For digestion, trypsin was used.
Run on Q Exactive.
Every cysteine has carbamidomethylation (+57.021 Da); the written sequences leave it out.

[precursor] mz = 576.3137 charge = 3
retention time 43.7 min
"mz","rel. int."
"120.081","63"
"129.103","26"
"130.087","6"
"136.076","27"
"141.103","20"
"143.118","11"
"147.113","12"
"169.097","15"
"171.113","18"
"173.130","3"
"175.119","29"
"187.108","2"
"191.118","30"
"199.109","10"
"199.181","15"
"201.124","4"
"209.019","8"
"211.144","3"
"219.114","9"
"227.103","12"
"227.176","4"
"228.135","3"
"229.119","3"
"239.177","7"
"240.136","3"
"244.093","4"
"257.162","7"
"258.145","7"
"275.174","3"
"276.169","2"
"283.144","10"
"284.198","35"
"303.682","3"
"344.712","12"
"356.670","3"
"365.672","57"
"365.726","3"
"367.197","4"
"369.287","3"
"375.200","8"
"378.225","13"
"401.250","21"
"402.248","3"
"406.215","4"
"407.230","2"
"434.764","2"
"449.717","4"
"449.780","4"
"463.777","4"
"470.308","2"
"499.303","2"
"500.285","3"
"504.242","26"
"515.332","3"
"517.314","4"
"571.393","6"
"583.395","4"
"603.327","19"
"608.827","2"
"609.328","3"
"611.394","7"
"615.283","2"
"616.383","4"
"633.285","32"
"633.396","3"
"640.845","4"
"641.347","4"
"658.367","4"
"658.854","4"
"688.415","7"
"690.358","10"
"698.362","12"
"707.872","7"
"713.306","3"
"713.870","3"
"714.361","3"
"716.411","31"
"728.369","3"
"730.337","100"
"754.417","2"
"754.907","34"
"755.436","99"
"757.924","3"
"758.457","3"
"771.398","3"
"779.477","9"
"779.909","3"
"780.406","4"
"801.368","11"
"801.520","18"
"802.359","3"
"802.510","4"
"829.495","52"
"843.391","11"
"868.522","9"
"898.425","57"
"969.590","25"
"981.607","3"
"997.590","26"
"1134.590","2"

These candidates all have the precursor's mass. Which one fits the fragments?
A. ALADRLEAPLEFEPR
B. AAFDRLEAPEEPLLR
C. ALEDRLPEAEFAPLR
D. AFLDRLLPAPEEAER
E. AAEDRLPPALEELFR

Answer: D
In terms of matched b and y ions, the counts are 2 for A, 2 for B, 1 for C, 19 for D and 1 for E.

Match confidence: 99%
Assigned peaks: 175.119 y(1) | 375.200 y(3) | 504.242 y(4) | 633.285 y(5) | 730.337 y(6) | 365.672 y(6)++ | 801.368 y(7) | 898.425 y(8) | 449.717 y(8)++ | 640.845 y(11)++ | 698.362 y(12)++ | 754.907 y(13)++ | 219.114 b(2) | 603.327 b(5) | 716.411 b(6) | 829.495 b(7) | 463.777 b(8)++ | 997.590 b(9) | 499.303 b(9)++ | 615.283 y(5)-H2O | 713.306 y(6)-NH3 | 356.670 y(6)-H2O++ | 191.118 a(2) | 688.415 a(6) | 969.590 a(9) | 141.103 int(PA-CO) | 169.097 int(PA) | 199.109 int(PE-CO) | 199.181 int(LL-CO) | 201.124 int(LD-CO) | 211.144 int(LP) | 227.103 int(PE) | 227.176 int(LL) | 229.119 int(LD) | 120.081 imm F | 641.347 y(11)++ iso1
Probable co-eluting peptide: KFIQVQDQVGRDVVNGLMQK (4+), giving 147.113 y(1) | 275.174 y(2) | 276.169 b(2) | 406.215 y(3) | 517.314 b(4) | 616.383 b(5) | 690.358 y(6)